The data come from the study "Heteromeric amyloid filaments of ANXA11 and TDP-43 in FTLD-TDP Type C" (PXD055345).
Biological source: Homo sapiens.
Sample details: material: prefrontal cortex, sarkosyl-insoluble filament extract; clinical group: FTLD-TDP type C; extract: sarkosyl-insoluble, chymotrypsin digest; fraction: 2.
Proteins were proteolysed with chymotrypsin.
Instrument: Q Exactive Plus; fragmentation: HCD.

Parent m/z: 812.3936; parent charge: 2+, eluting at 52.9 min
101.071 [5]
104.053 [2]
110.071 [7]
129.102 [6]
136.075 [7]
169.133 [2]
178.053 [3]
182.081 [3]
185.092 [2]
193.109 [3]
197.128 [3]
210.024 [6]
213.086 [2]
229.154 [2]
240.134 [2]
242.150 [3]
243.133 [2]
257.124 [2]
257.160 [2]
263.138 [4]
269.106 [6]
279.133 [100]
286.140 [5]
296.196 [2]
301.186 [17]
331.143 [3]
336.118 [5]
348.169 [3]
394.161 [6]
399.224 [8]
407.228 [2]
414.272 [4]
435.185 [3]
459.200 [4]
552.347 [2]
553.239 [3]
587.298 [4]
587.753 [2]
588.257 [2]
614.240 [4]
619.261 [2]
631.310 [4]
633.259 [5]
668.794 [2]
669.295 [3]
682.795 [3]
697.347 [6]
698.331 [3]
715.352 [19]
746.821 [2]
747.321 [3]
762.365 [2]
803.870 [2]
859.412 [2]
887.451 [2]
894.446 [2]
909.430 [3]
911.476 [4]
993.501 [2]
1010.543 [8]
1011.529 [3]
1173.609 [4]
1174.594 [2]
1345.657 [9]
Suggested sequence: MAQQKQPVVYGDPY (confidence 99%)
Elemental formula: C73H110N18O22S | Calculated mass: 1622.7763 Da | Error: -2.2 ppm | Protein: Protein bassoon (BSN, Q9UPA5) | Species: Homo sapiens | Measured neutral mass: 1622.773 Da | Order not fixed by the main ion series: M1-Q3, P7-V8
Annotation: 101.071 imm. Q, 104.053 imm. M, 136.075 imm. Y, 169.133 internal PV-CO, 182.081 y1, 185.092 internal DP-CO, 197.128 internal PV, 213.086 internal DP, 257.124 internal QQ, 257.160 internal QK, 263.138 internal VY, 279.133 y2, 296.196 internal PVV, 331.143 b3, 336.118 internal YGD, 394.161 y3, 435.185 internal VYGD, 459.200 b4, 587.298 b5, 614.240 y5, 631.310 internal PVVYGD, 697.347 b6-H2O, 698.331 b6-NH3, 715.352 b6, 894.446 b8-NH3, 909.430 y8, 911.476 b8, 1010.543 b9, 1173.609 b10, 1345.657 b12